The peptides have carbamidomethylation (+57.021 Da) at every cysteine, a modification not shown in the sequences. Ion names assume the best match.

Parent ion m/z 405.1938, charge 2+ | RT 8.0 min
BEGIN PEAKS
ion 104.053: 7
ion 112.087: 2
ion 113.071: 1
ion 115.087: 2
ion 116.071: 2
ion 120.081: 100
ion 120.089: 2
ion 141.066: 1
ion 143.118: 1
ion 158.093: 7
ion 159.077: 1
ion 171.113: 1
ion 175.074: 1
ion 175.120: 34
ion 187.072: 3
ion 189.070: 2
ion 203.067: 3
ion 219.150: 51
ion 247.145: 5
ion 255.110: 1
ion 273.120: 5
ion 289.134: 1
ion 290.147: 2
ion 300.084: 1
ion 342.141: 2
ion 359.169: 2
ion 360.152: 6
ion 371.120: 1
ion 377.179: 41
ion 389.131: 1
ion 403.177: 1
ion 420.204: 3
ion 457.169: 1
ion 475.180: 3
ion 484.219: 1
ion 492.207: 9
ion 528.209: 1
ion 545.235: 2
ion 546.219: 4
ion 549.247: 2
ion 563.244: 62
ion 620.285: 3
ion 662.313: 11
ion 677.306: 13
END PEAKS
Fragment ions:
ion	m/z
y1 +R	175.120
y2 +D	290.147
y3 +S	377.179
y4 +D	492.207
y5 +A	563.244
y6 +V	662.313
b2 +FV	247.145
y1-NH3	158.093
y2-NH3	273.120
y3-H2O	359.169
y3-NH3	360.152
y4-NH3	475.180
y5-H2O	545.235
y5-NH3	546.219
a2	219.150
int(VA-CO)	143.118
int(AD-CO)	159.077
int(VA)	171.113
int(DS-CO)	175.074
int(AD)	187.072
int(DS)	203.067
int(ADSD)	389.131
R-NH3 immonium	112.087
F immonium	120.081
Possible identities: {"FVADSDR": "99%"}
Elemental formula: C34H52N10O13 | Bond coverage: 6 of 6 | Observed mass: 808.373 Da

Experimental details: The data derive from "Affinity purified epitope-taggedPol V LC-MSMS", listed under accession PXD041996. The sample derives from Arabidopsis thaliana. Sample details: strain: T87 cell line; material: cultured cells; genotype: stably expressing 3xFLAG-10xHis-NRPE1 and GFP; extract: anti-FLAG affinity purified Pol V complex; medium: JPL3 medium. The digest was prepared with trypsin. These are HCD spectra acquired on Q Exactive.